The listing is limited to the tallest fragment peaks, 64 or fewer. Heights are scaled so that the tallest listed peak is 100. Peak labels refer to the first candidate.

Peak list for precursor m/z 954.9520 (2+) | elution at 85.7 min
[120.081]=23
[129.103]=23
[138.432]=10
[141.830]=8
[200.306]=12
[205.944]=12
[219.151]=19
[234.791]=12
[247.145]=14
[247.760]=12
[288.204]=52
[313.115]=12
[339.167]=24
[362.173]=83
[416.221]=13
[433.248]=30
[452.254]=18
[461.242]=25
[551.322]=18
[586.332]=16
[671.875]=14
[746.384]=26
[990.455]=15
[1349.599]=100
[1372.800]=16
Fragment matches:
- y2 +LR, 288.204
- y7, 746.384
- y9 +ED, 990.455
- y12 +PFD, 1349.599
- b2 +VF, 247.145
- b3 +D, 362.173
- b4 +V, 461.242
- a2, 219.151
- a4, 433.248
- Imm-F, 120.081
Suggested sequence: VFDVVPFDEDQGTGDLR
Reliability: probable
Alternatives: n/a
PTMs: none; Elemental formula: C84H125N21O30; Theoretical neutral mass: 1907.8901 Da; Share of listed intensity explained: 64%; Bonds covered: 7 of 16; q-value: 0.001; Order taken from the database: V1-F2, P6-D8, E9-D10, Q11-D15, L16-R17

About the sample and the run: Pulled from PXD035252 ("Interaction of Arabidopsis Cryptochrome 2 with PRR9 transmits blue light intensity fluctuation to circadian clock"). Material from Arabidopsis thaliana was analysed. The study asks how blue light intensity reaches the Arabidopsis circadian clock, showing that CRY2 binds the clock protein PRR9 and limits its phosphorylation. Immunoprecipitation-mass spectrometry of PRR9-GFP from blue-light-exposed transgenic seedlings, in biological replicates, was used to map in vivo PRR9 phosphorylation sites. Digested with trypsin. These are HCD spectra acquired on Orbitrap Fusion Lumos.